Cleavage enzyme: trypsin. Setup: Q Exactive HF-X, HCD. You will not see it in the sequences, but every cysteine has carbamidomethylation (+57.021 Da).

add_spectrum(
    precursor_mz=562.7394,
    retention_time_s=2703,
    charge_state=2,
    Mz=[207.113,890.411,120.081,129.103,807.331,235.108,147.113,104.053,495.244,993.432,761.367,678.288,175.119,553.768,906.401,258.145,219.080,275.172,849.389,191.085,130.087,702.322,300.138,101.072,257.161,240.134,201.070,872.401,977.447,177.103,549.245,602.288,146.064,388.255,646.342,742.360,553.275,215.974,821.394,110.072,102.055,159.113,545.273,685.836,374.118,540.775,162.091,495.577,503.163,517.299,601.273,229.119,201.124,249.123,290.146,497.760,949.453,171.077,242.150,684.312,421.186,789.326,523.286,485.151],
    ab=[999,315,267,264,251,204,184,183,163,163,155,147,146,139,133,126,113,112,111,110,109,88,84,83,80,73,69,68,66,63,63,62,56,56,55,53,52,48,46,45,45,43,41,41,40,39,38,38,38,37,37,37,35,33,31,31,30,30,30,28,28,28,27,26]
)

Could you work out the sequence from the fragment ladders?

A precursor at m/z 562.7394 with charge 2+ means a neutral mass of 1123.464 Da.

y series, C-terminal end first, starting from the mass of water plus a proton (19.018):
y1 175.119: +156.101 = R
y2 290.146: +115.027 = D
y3 421.186: +131.040 = M
y4 549.245: +128.059 = Q
y5 678.288: +129.043 = E
y6 807.331: +129.043 = E
y7 906.401: +99.070 = V
y8 993.432: +87.031 = S
The gap from the last y ion to the whole peptide (MH+) is 131.04, which corresponds to M

MSVEEQMDR is the matched peptide, and its calculated mass is 1123.464 Da.

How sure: almost certain, 99%
Assignments:
y6 807.331
imm M 104.053
y8 993.432
y5 678.288
y1 175.119
y7 906.401
b2 219.080
a2 191.085
b3-H2O 300.138
imm Q 101.072
b2-H2O 201.070
y4 549.245
imm E 102.055
y2 290.146
y3 421.186
y6-H2O 789.326
Probable co-eluting peptide: SFEDEEIQK [z=2] - y1 147.113, b2 235.108, y2 275.172, y3 388.255, y4 517.299, y5 646.342, y6 761.367, y7 890.411